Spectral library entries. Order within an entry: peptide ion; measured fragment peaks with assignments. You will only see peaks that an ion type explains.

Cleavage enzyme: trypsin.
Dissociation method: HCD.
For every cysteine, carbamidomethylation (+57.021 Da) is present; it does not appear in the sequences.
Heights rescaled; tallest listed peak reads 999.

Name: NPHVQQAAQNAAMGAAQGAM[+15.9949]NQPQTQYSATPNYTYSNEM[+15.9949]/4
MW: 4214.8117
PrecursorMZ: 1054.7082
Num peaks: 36
166.053 405 y1
200.103 188 GAA internal
212.103 466 b2
277.085 370 y2-H2O
295.096 304 y2
328.162 117 QQA internal
331.124 124 SNE internal
331.149 120 b3-H2O
375.167 176 PNY internal
390.144 131 M[+15.9949]NQ internal
409.137 139 y3
455.223 173 QPQT internal
476.212 145 TPNY internal
496.171 396 y4
544.764 121 b10(2+)
571.772 125 b11-NH3(2+)
580.282 590 b11(2+)
595.233 133 y5-CH4SO
615.800 327 b12(2+)
659.235 260 y5
681.320 226 b13(2+)
709.835 250 b14(2+)
745.350 295 b15(2+)
760.280 234 y6
775.380 134 b7
780.872 243 b16(2+)
844.896 433 b17(2+)
846.416 141 b8
908.930 141 b19(2+)
1088.527 124 b10
1103.499 729 b22(2+)
1134.442 999 y9
1230.592 186 b12
1235.494 338 y10
1361.635 140 b13
1393.554 242 y12
How sure: almost certain

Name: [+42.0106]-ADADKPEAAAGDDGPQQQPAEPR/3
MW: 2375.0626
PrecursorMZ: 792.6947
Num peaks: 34
169.097 56 PA internal
175.119 148 y1
226.118 137 PQ internal
229.082 71 b2
244.129 55 DK internal
255.145 115 y2-NH3
257.125 58 QQ internal
272.172 999 y2
285.155 98 y5(2+)
298.140 150 PEA internal
302.098 53 DAD internal
359.120 53 AGDD internal
401.215 107 y3
415.146 60 b4
472.252 60 y4
491.724 48 b10(2+)
525.770 128 y9(2+)
554.282 65 y10(2+)
554.781 87 y10(2+) 13C
569.304 814 y5
697.360 230 y6
769.334 80 b7
808.398 62 y7-NH3
825.421 133 y7
840.366 155 b8
904.388 107 b18(2+)
904.892 214 b18(2+) 13C
911.409 131 b9
936.448 84 y8-NH3
982.449 125 b10
1050.526 114 y9
1269.520 79 b13
1326.542 105 b14
1807.765 101 b18
How sure: almost certain